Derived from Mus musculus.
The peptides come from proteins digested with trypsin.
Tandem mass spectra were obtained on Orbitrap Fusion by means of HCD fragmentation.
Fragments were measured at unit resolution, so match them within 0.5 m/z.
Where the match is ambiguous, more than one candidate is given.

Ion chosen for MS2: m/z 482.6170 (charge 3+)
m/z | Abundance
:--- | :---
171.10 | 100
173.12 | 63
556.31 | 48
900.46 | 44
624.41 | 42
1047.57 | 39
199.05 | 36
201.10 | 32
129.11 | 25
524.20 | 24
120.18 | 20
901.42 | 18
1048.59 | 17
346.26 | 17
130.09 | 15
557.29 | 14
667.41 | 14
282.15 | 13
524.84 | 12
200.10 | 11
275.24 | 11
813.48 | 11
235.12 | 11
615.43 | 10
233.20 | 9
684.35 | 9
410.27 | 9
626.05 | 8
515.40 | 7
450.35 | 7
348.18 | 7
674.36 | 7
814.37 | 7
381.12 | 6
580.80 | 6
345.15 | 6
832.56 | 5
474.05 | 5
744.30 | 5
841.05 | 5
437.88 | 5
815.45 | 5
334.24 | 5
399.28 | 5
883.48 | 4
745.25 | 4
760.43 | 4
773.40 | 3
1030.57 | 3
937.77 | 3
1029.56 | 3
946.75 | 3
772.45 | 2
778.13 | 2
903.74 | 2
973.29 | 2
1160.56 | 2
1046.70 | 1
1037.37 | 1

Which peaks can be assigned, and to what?
y2 +KK 275.24
y3 +A 346.26
y5 +PL 556.31
y6 +Q 684.35
y7 +E 813.48
y8 +S 900.46
y9 +F 1047.57
y9++ 524.20
y10 +L 1160.56
y10++ 580.80
y11++ +S 624.41
y12++ +V 674.36
b2 +VV 199.05
b4 +SL 399.28
y1-H2O 129.11
y6-NH3 667.41
y8-NH3 883.48
y9-H2O 1029.56
y9-NH3 1030.57
y9-H2O++ 515.40
b7-H2O 744.30
a2 171.10
y11-H2O++ or b6-H2O 615.43
imm. F 120.18
y5 M+1 557.29
y7 M+1 814.37
y8 M+1 901.42
y9 M+1 1048.59

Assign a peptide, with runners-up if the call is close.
{"VVSLFSEQPLAKK": "99%"}

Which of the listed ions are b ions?
b2 and b4.

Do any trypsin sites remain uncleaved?
Count: 1. Location: after K12.